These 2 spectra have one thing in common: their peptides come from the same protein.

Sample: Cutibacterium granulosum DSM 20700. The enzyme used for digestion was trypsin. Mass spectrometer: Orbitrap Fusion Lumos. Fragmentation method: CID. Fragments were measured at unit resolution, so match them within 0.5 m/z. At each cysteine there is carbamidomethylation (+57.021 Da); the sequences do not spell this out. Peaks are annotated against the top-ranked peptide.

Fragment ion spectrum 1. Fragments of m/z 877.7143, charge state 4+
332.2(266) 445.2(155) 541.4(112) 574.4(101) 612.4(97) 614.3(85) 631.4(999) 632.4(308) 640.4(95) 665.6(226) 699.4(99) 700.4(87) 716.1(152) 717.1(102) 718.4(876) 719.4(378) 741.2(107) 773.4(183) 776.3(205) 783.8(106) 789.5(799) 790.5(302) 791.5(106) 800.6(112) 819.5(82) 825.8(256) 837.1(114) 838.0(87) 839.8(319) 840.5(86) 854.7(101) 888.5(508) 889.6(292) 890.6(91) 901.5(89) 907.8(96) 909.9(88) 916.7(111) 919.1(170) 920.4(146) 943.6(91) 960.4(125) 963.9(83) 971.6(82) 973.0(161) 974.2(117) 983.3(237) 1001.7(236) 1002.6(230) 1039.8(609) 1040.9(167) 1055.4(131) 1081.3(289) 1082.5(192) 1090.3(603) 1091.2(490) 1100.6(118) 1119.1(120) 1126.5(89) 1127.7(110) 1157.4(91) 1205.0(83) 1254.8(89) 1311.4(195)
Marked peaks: 332.2: y4 | 574.4: y6 | 614.3: y7-NH3 | 631.4: y7 | 632.4: y7 isotope | 640.4: b12^2+ | 665.6: y15^2+ | 716.1: y16^2+ | 718.4: y8 | 719.4: y8 isotope | 789.5: y9 | 790.5: y9 isotope | 837.1: y18^2+ | 839.8: b16^2+ | 888.5: y10 | 889.6: y10 isotope | 983.3: b19^2+ | 1001.7: y11 | 1039.8: b20^2+ | 1081.3: b21-H2O^2+ | 1090.3: b21^2+ | 1100.6: y12
Top hit: VVVPTTEAMHTLGEVLASELTGGDVIVASGELGAGK
Estimated probability: 0.99
Runners-up: none in contention

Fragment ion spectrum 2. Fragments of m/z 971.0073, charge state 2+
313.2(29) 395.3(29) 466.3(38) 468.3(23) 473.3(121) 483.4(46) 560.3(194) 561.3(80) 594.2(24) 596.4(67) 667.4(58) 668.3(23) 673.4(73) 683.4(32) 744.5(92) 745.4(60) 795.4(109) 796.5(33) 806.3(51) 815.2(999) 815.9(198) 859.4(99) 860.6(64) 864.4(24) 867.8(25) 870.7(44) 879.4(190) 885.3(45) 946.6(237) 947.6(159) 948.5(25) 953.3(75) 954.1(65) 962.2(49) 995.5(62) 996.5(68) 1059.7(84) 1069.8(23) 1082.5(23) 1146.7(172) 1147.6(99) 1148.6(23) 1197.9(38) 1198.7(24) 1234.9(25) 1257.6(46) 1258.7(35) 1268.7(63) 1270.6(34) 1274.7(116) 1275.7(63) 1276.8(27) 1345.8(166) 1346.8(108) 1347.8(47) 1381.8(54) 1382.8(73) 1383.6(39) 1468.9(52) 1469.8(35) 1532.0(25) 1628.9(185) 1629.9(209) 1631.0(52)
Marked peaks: 313.2: b3 | 473.3: y4 | 560.3: y5 | 561.3: y5 isotope | 596.4: b6 | 667.4: b7 | 668.3: b7 isotope | 673.4: y6 | 744.5: y7 | 795.4: b8 | 796.5: b8 isotope | 815.2: y16^2+ | 859.4: y8 | 860.6: y8 isotope | 879.4: y17^2+ | 946.6: y9 | 947.6: y9 isotope | 962.2: p-H2O^2+ | 995.5: b10 | 1059.7: y10 | 1082.5: b11 | 1146.7: y11 | 1147.6: y11 isotope | 1257.6: y12-NH3 | 1258.7: y12-NH3 isotope | 1268.7: b13 | 1274.7: y12 | 1275.7: y12 isotope | 1345.8: y13 | 1346.8: y13 isotope | 1381.8: b14 | 1468.9: b15 | 1469.8: b15 isotope | 1532.0: y15 | 1628.9: y16 | 1629.9: y16 isotope
Top hit: LAQPGEAQSLSDALSGQLR
Estimated probability: 0.99
Runners-up: none in contention

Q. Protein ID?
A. tRNA threonylcarbamoyladenosine biosynthesis protein TsaE (H641_06093, U1EX81).

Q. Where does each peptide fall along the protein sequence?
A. LAQPGEAQSLSDALSGQLR (18-36), VVVPTTEAMHTLGEVLASELTGGDVIVASGELGAGK (237-272).

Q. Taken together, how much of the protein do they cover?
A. The peptides include 55 of the 410 residues of the protein (13%).